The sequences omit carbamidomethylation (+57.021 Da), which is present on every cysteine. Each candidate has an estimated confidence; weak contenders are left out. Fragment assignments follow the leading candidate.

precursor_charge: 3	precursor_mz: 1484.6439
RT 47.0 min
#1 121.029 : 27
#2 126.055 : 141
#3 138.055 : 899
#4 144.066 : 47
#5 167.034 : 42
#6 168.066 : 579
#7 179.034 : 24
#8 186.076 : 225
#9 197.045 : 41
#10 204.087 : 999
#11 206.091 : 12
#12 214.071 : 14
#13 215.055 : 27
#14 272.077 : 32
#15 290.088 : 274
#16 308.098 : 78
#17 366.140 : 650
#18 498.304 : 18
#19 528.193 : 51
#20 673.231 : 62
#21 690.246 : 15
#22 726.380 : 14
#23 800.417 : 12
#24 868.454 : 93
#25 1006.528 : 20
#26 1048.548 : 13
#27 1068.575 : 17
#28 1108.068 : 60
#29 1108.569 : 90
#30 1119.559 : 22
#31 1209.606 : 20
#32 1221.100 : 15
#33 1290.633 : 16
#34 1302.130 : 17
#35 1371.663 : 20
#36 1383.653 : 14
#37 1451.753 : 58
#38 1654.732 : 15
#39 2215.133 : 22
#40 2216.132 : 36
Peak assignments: 138.055 = HexNAc fragment oxonium, 144.066 = HexNAc fragment oxonium, 168.066 = HexNAc-2H2O oxonium, 186.076 = HexNAc-H2O oxonium, 204.087 = HexNAc oxonium, 290.088 = NeuGc-H2O oxonium, 308.098 = NeuGc oxonium, 366.140 = HexHexNAc oxonium, 498.304 = y4, 528.193 = Hex2HexNAc oxonium, 726.380 = y14^2, 868.454 = y8, 1006.528 = Y0^2, 1068.575 = y10, 1108.068 = Y1^2, 1108.569 = Y1^2 13C, 1209.606 = Y2^2, 1290.633 = Y3^2, 1371.663 = Y4^2, 1451.753 = y14, 2215.133 = Y1, 2216.132 = Y1 13C
Call: VN(HexNAc5Hex5NeuGc2)LSFPSAQSLPASDTHLK (highly likely, 90%)
Modifications: an N-glycan of composition HexNAc5Hex5NeuGc2 on N2 | Monoisotopic mass: 4450.8791 Da | Intensity explained: 89% | Bond coverage: 4 of 18 | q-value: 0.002 | Precursor neutral mass: 4450.910 Da | Order not shown by the fragments: V1-F5, P6-Q9, S10-L11, P12-D15, T16-K19

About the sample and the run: In terms of species, the sample is from Mus musculus. Proteins from plasma digested with trypsin, peptides fractionated offline (Dionex Ultimate 3000), separated by Easy-nLC 1200 and measured on Orbitrap Exploris 480 or Q Exactive HF; DDA library runs, DIA for samples. Experimental condition: material: blood plasma. Protein cleavage by trypsin. Fragmentation: HCD.